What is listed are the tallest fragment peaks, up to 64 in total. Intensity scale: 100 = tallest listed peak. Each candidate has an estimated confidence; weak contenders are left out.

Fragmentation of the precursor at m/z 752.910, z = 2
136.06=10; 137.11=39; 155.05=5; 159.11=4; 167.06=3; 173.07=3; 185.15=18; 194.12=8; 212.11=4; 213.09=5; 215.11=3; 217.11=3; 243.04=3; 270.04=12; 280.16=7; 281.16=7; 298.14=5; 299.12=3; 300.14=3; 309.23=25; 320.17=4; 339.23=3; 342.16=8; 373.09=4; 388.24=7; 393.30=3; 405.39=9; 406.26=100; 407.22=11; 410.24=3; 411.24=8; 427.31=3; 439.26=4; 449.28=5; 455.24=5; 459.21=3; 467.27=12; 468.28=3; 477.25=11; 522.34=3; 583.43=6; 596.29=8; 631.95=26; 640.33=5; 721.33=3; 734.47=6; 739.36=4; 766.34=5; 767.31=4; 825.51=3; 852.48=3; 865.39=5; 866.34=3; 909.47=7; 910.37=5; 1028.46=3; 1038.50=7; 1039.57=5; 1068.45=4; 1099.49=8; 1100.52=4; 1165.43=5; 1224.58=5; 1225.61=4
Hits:
- SGK[+8.0142]WEGLVYAPPGK[+8.0142] 0.99
Modified residues: a heavy SILAC label on K3 and a heavy SILAC label on K14
Theoretical neutral mass: 1503.8057 Da
Share of listed intensity explained: 67%
Cleavages seen: 11 of 13
Source protein: Thyroid hormone receptor-associated protein 3 (THRAP3, Q9Y2W1)
Residues: 468-481
Measured neutral mass: 1503.805 Da
Marked peaks: y1 = 155.05; y2 = 212.11; y3 = 309.23; y4 = 406.26; y5 = 477.25; y6 = 640.33; y7 = 739.36; y8 = 852.48; y9 = 909.47; y9 2+ = 455.24; y10 = 1038.50; y11 = 1224.58; b3 = 281.16; b4 = 467.27; b5 = 596.29; b7 = 766.34; b8 = 865.39; b9 = 1028.46; b10 = 1099.49; y1-H2O = 137.11; y2-H2O = 194.12; y4-H2O = 388.24; y5-H2O = 459.21; b4-H2O = 449.28; a4 = 439.26; immonium Y = 136.06; immonium W = 159.11; y4 M+1 = 407.22; b4 M+1 = 468.28; b8 M+1 = 866.34; y9 M+1 = 910.37; y10 M+1 = 1039.57; b10 M+1 = 1100.52; y11 M+1 = 1225.61

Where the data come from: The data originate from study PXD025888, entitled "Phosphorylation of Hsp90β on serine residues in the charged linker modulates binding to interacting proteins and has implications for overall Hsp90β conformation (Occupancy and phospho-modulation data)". Material from Homo sapiens was analysed. MS/MS acquired on Orbitrap Fusion. Expect fragment mass errors of up to 0.5 m/z.